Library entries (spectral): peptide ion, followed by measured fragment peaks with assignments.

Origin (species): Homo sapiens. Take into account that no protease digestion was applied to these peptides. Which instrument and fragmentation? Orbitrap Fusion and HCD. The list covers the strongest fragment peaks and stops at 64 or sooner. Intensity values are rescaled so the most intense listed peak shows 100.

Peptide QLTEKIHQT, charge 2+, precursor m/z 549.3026
-----
> 83.060 8.3
> 84.044 30.9 "Imm-E-H2O"
> 84.081 10.1 "Imm-K-NH3"
> 86.096 15.4 "Imm-L/I"
> 101.071 22.2 "a1"
> 102.055 6.3 "y1-H2O"
> 110.071 32.7 "Imm-H"
> 120.065 7.2 "y1"
> 129.066 9.7
> 129.102 28.7
> 141.066 7.0
> 155.093 6.6
> 169.133 4.8
> 173.485 5.2
> 196.144 36.3
> 197.128 32.2
> 203.103 5.1
> 213.087 8.0
> 214.155 32.0 "a2"
> 224.139 15.0 "b2-H2O"
> 225.123 6.8 "b2-NH3"
> 230.114 24.5 "y2-H2O"
> 231.098 24.0 "y2-NH3"
> 240.134 9.1
> 242.150 9.5 "b2"
> 248.124 10.5 "y2"
> 249.098 6.5
> 251.150 11.5 "int IH"
> 266.125 16.5 "int HQ"
> 325.187 4.8 "b3-H2O"
> 326.171 8.4 "b3-NH3"
> 350.146 12.8
> 385.183 21.3 "y3"
> 416.738 5.2 "b7-H2O(2+)"
> 425.251 4.9
> 425.744 9.1 "b7(2+)"
> 428.730 5.3 "y7(2+)"
> 454.266 6.1
> 472.253 5.7
> 480.767 13.0 "b8-H2O(2+)"
> 481.261 15.4 "b8-NH3(2+)"
> 489.773 9.7 "b8(2+)"
> 490.269 9.8 "b8(2+) 13C"
> 498.267 5.5 "y4"
> 509.297 9.3
> 531.291 7.2
> 531.786 16.3
> 532.279 12.4
> 540.297 90.2 "parent-H2O(2+)"
> 540.792 100.0 "parent-NH3(2+)"
> 581.341 5.2
> 582.327 5.7 "b5-H2O"
> 609.336 10.2 "y5-NH3"
> 626.362 12.1 "y5"
> 677.398 7.9
> 678.384 9.3
> 696.393 8.6 "b6-NH3"
> 737.394 11.9 "y6-H2O"
> 755.404 7.5 "y6"
> 805.457 8.7
> 832.467 6.8 "b7-H2O"
> 833.453 18.8 "b7-NH3"
> 850.478 6.1 "b7"
> 856.452 35.5 "y7"
-----
How sure: 99%